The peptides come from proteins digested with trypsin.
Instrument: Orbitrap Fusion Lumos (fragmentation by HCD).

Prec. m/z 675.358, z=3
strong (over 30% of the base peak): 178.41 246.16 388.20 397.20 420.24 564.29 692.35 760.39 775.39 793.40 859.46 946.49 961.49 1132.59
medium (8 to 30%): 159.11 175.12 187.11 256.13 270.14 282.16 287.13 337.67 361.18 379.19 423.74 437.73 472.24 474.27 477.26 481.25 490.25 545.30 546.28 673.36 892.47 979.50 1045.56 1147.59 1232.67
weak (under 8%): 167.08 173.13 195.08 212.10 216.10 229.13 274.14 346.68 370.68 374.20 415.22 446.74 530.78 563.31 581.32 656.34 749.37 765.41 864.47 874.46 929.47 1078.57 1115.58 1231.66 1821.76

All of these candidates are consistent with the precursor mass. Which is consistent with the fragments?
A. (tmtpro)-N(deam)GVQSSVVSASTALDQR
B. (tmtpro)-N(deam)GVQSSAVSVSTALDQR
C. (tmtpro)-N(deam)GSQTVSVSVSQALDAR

(C)
Matches (b and y ions) = 3 for A, 3 for B and 20 for C.

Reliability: 0.99
Annotation:
246.16 y2
946.49 y9
760.39 y7
692.35 b4
775.39 b5-18
1132.59 y11
793.40 b5
961.49 b7-18
859.46 y8
420.24 b1
564.29 b3
159.11 internal VS-28
1045.56 y10
477.26 b2
545.30 y5
673.36 y6
892.47 b6
361.18 y3
175.12 y1
546.28 b3-18
979.50 b7
474.27 y4
256.13 internal SVS-18
187.11 internal VS
1147.59 b9-18
287.13 internal SQA
1232.67 y12 iso1
765.41 a5
929.47 y9-17
274.14 internal SVS
874.46 b6-18
656.34 y6-17
216.10 internal SQ
1231.66 y12
1078.57 b8
229.13 y2-17
864.47 a6